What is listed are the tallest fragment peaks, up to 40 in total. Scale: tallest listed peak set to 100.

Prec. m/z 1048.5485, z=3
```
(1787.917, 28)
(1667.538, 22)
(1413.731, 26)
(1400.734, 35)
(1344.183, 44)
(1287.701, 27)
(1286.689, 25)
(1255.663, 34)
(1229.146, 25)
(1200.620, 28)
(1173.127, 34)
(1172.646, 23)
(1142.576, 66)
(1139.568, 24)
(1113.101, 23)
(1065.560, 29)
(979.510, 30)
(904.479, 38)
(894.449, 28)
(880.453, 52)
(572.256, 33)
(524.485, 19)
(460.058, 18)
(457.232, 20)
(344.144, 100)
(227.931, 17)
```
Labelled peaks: 344.144: b3, 457.232: b4, 572.256: b5, 880.453: y7, 894.449: b17++, 979.510: y8, 1065.560: y19++, 1113.101: y20-H2O++, 1142.576: y9, 1172.646: y21++, 1255.663: y10, 1286.689: y23++, 1344.183: y24++, 1400.734: y25++, 1413.731: b13, 1787.917: b17
Peptide call: DVEIDVETIDKVGGFIGTLYVNKENFTK
Chance of being right: 90%
PTMs: none | Chemical formula: C142H223N33O47 | Protein: Probable endonuclease LCL3 (ASPBRDRAFT_124683, A0A1L9ULF2) | Location: 550-577 | Residues the ladder does not order: D1-E3, V6-E7, T8-I9, D10-G13, G14-G17, N22-K28

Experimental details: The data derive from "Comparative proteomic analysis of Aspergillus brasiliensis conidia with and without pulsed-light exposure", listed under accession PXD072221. The sample analysed here came from Aspergillus brasiliensis CBS 101740. Digestion: trypsin. These spectra were measured on Q Exactive HF.